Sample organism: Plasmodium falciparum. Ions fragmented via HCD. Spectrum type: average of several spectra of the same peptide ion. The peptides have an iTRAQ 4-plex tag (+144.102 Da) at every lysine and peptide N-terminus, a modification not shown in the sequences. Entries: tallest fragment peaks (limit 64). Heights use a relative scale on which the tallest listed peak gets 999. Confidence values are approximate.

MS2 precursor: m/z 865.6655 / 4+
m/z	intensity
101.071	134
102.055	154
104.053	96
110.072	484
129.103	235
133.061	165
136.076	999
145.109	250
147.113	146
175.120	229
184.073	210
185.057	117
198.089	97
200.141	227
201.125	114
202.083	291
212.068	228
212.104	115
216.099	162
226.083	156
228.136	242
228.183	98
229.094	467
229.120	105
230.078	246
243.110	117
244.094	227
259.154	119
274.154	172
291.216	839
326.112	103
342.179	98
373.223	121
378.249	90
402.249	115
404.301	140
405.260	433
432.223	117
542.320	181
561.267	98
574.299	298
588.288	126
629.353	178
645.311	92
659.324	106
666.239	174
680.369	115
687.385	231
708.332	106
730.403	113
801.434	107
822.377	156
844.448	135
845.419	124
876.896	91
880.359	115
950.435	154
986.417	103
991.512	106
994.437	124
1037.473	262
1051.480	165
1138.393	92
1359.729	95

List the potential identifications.
* EVSNINNYDNNNEGHEIPSIAFNTSHNK (confidence 0.99)

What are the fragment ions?
291.22 -> y1+; 405.26 -> y2+; 542.32 -> y3+; 629.35 -> y4+; 730.40 -> y5+; 844.45 -> y6+; 991.51 -> y7+; 1359.73 -> y11+; 680.37 -> y11++; 274.15 -> b1+; 373.22 -> b2+; 574.30 -> b4+; 687.39 -> b5+; 801.43 -> b6+; 994.44 -> b16++; 342.18 -> internal NIN; 102.06 -> Imm-E; 110.07 -> Imm-H; 136.08 -> Imm-Y; 145.11 -> cleaved tag

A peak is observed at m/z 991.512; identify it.
m/z 991.512 corresponds to y7+, i.e. the last 7 residues (FNTSHNK), charge 1+.

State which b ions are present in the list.
b1, b2, b4, b5, b6 and b16.

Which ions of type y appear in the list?
y1, y2, y3, y4, y5, y6, y7 and y11.